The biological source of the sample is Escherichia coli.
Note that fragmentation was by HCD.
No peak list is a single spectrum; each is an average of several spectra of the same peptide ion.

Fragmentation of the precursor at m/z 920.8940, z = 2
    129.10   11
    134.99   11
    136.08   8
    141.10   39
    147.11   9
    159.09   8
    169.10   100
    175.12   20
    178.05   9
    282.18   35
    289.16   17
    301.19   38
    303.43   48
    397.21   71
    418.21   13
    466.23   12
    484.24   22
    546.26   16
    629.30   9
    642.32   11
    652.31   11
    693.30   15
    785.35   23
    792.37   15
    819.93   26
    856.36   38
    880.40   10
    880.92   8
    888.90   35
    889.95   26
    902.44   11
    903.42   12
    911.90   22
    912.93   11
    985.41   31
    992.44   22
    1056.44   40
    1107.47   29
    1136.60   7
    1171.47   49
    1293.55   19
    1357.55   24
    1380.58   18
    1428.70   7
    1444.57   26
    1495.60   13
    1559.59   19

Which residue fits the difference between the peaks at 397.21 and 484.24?
The interval measures 87.03 and matches serine (S), residue mass 87.03.

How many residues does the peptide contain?
15 amino acid residues.

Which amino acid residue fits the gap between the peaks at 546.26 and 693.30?
The gap equals 147.04 and corresponds to methionine (M) with oxidation, which has a residue mass of 147.04.

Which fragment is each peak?
175.12 is y1 +R | 289.16 is y2 +N | 418.21 is y3 +E | 546.26 is y4 +Q | 693.30 is y5 +M(ox) | 1056.44 is y8 +AEY | 1171.47 is y9 +D | 1357.55 is y10 +W | 1444.57 is y11 +S | 1559.59 is y12 +D | 169.10 is b2 +PA | 282.18 is b3 +L | 397.21 is b4 +D | 484.24 is b5 +S | 785.35 is b7 +WD | 629.30 is y5-64 | 792.37 is y6-64 | 992.44 is y8-64 | 1107.47 is y9-64 | 1293.55 is y10-64 | 1380.58 is y11-64 | 1495.60 is y12-64 | 466.23 is b5-18 | 652.31 is b6-18 | 141.10 is a2 | 888.90 is parent-64^2 | 136.08 is imm Y | 159.09 is imm W

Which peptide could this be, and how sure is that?
PALDSWDAEYM(ox)QENR [99%]

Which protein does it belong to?
Putative uncharacterized protein YdfE (ydfE, Q47138), residues 70 to 84.

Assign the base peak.
At m/z 169.10 the ion is b2, which denotes the first 2 residues (PA), charge 1+.